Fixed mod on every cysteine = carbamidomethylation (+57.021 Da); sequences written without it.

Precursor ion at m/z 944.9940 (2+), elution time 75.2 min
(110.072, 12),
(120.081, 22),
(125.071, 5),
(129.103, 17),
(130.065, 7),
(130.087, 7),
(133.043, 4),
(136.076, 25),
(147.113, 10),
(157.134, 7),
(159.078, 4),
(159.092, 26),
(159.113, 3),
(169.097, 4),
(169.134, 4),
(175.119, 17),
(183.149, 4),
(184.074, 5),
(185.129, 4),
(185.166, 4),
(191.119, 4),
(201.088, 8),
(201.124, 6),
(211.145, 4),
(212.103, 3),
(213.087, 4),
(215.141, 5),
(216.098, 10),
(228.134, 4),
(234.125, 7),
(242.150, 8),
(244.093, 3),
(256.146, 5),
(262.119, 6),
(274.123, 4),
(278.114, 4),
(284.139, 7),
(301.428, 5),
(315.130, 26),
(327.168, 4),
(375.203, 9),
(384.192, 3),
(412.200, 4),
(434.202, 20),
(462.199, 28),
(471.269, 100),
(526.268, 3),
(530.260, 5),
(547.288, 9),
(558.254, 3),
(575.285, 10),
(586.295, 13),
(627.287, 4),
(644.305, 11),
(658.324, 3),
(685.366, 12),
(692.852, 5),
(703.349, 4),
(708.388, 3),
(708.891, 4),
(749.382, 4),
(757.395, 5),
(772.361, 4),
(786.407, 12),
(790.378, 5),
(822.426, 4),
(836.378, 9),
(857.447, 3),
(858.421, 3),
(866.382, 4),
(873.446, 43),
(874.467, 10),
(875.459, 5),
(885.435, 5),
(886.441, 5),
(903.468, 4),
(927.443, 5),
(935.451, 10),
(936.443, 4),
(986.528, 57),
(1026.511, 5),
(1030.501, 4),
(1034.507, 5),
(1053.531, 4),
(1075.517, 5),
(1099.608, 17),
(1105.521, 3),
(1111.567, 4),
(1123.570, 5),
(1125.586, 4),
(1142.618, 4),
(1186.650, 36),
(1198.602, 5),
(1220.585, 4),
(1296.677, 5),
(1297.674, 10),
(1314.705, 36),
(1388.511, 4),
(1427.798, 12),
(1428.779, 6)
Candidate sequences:
1. AENFIQSIISTVDPAQR [99%]
Modifications: none; Calculated monoisotopic mass: 1887.9690 Da; Backbone bonds with an ion: 13 of 16; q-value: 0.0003; Order not shown by the fragments: A1-E2, P14-Q16
Fragment annotation: 175.12 [y1], 471.27 [y4], 586.30 [y5], 685.37 [y6], 786.41 [y7], 873.45 [y8], 986.53 [y9], 1099.61 [y10], 1186.65 [y11], 1314.71 [y12], 1427.80 [y13], 201.09 [b2], 315.13 [b3], 462.20 [b4], 575.29 [b5], 703.35 [b6], 790.38 [b7], 903.47 [b8], 1297.67 [y12-NH3], 558.25 [b5-NH3], 772.36 [b7-H2O], 886.44 [b8-NH3], 434.20 [a4], 547.29 [a5], 875.46 [a8], 169.10 [internal-PA], 201.12 [internal-SI], 213.09 [internal-DP], 216.10 [internal-QS], 234.13 [internal-NF-CO], 242.15 [internal-IQ], 244.09 [internal-EN], 262.12 [internal-NF], 375.20 [internal-NFI], 120.08 [imm. F]

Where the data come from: The sample derives from Danio rerio. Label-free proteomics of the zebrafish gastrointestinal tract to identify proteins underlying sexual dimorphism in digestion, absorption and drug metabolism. Sample conditions: material: gastrointestinal tract. Digest: trypsin. Spectra were recorded on Q Exactive HF using HCD fragmentation.